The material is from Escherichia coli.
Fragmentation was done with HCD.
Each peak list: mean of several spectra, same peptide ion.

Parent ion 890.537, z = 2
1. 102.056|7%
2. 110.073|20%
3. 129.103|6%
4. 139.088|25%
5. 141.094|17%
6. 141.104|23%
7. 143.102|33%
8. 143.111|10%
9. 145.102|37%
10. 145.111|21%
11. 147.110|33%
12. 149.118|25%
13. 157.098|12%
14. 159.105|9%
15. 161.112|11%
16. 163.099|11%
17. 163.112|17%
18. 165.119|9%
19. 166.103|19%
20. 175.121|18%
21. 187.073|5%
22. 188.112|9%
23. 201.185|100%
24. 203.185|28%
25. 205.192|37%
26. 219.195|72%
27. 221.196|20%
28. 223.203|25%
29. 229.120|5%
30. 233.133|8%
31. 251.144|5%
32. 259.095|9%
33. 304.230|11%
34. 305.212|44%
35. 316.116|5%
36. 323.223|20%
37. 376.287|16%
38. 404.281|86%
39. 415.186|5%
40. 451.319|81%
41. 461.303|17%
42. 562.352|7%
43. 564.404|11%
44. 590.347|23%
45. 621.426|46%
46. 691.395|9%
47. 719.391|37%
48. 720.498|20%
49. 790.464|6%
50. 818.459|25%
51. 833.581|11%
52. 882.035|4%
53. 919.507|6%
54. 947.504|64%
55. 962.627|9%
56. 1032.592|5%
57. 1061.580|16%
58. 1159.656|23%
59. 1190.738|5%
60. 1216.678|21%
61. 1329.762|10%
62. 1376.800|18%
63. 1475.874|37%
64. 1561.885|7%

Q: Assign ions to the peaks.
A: y1 +K[+304.2054] (451.319), y2 +I (564.404), y3 +G (621.426), y4 +V (720.498), y5 +I (833.581), y6 +E (962.627), y8 +EV (1190.738), y10 +GE (1376.800), b1 +[+304.2054]-V (404.281), b2 +G (461.303), b3 +E (590.347), b4 +E (719.391), b5 +V (818.459), b6 +E (947.504), b8 +IV (1159.656), b9 +G (1216.678), b10 +I (1329.762), a1 (376.287), a3 (562.352), a4 (691.395), a5 (790.464), a6 (919.507), precursor-NH3++ (882.035), int. GEE (316.116), int. GEEV (415.186), imm E (102.056), cleaved tag (305.212)

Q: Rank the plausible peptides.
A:
- [+304.2054]-VGEEVEIVGIK[+304.2054] (prob. 99%)

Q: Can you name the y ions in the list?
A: y1, y2, y3, y4, y5, y6, y8 and y10.

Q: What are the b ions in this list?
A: b1, b2, b3, b4, b5, b6, b8, b9 and b10.

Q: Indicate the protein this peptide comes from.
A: Elongation factor Tu 2 (tufB, P0CE48), residues 239 to 249 (shared; other genes: 1).

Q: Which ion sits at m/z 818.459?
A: m/z 818.459, ion b5, the first 5 residues (VGEEV), charge 1+.